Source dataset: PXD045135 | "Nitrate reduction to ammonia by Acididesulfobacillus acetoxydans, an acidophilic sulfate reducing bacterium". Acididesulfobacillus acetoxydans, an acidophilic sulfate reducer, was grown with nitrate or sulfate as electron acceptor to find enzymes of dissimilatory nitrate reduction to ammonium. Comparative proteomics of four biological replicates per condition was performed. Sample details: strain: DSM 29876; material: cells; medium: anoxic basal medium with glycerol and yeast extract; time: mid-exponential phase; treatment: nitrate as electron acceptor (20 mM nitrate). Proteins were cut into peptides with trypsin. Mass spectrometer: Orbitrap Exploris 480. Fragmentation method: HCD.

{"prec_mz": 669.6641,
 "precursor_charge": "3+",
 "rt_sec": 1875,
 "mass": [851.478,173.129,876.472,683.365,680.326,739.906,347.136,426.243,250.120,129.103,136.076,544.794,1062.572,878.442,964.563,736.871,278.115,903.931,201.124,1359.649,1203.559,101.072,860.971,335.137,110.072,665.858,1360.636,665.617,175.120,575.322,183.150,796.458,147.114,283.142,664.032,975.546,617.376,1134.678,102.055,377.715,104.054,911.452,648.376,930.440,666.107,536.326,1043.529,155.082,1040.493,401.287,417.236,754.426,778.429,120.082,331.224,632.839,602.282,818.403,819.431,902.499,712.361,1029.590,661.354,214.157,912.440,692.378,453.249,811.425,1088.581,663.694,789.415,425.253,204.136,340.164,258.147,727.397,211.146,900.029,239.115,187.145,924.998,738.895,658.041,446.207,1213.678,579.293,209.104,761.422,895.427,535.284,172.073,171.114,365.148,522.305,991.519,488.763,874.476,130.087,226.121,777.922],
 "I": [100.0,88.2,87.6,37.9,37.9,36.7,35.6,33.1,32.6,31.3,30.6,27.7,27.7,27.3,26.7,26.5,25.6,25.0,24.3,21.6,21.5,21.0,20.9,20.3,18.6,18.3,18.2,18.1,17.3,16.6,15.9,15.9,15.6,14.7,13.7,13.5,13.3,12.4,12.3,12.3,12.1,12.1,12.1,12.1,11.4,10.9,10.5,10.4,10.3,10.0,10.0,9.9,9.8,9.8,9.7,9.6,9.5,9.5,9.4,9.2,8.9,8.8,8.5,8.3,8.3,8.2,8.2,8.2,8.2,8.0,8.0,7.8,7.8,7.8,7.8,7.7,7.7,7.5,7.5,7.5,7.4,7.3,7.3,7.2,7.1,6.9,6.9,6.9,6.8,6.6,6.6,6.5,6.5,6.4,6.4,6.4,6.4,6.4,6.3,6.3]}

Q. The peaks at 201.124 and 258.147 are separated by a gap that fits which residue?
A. It works out to 57.023, which fits glycine (G) (residue mass 57.021).

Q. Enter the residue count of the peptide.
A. 18 residues.

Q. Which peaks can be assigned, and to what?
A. 147.114 (y1+ +K); 204.136 (y2+ +G); 911.452 (y8+); 1040.493 (y9+ +E); 1203.559 (y10+ +Y); 602.282 (y10++); 1359.649 (y12+ +GV); 680.326 (y12++); 736.871 (y13++ +I); 818.403 (y14++ +Y); 903.931 (y16++ +GN); 201.124 (b2+ +SL); 258.147 (b3+ +G); 129.103 (y1-H2O+); 130.087 (y1-NH3+); 895.427 (y16-NH3++); 173.129 (a2+); 335.137 (internal-GNY); 102.055 (imm E); 104.054 (imm M); 120.082 (imm F); 136.076 (imm Y)

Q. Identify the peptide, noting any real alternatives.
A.
- SLGNYIGVYESGREMFGK	0.99
Looks chimeric with: NYSVPMIGSMIK, charge 2, m/z 670.34; its peaks: 278.115 (b2+); 365.148 (b3+); 648.376 (y6+); 876.472 (y8+); 975.546 (y9+); 1062.572 (y10+)